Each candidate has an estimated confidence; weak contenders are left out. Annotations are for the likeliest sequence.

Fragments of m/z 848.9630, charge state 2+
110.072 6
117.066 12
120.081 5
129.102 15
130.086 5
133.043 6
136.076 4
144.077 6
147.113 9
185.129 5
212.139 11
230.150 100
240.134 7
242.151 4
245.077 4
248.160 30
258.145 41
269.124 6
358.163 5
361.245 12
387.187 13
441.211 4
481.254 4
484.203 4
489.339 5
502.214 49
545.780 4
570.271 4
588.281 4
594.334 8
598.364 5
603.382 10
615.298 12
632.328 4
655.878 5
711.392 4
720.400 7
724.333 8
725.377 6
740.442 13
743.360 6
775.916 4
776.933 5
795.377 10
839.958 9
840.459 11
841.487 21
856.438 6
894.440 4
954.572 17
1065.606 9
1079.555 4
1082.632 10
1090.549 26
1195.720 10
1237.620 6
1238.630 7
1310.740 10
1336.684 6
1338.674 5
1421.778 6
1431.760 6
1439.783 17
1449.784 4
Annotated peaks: imm H = 110.072, a1 = 117.066, y1-H2O = 129.102, y1-NH3 = 130.086, y1 = 147.113, a2 = 230.150, b2-H2O = 240.134, int(LQ) = 242.151, int(ED) = 245.077, y2 = 248.160, b2 = 258.145, int(LED) = 358.163, y3 = 361.245, b3 = 387.187, int(THNK) = 481.254, b4-H2O = 484.203, y4 = 489.339, b4 = 502.214, y10++ = 598.364, y5 = 603.382, b5 = 615.298, y11++ = 655.878, y12-H2O++ = 711.392, y12++ = 720.400, y6 = 740.442, b6 = 743.360, b13++ = 775.916, y13++ = 776.933, precursor-H2O++ = 839.958, precursor-NH3++ = 840.459, y7 = 841.487, b7 = 856.438, y8 = 954.572, y9-NH3 = 1065.606, y9 = 1082.632, y10 = 1195.720, y11 = 1310.740, b11 = 1336.684, y12-H2O = 1421.778, b12-H2O = 1431.760, y12 = 1439.783
ID: [+57.0215]-SLEDLQLTHNKITK (likely)
Observed mass: 1695.911 Da

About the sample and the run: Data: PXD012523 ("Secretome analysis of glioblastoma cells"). Organism: Homo sapiens. Sample details: strain: LN308 glioblastoma cell line; material: conditioned medium (secretome); medium: serum-free DMEM; extract: ethanol-precipitated proteins, tryptic digest. Digested with trypsin. MS2 spectra: HCD, acquired on Q Exactive.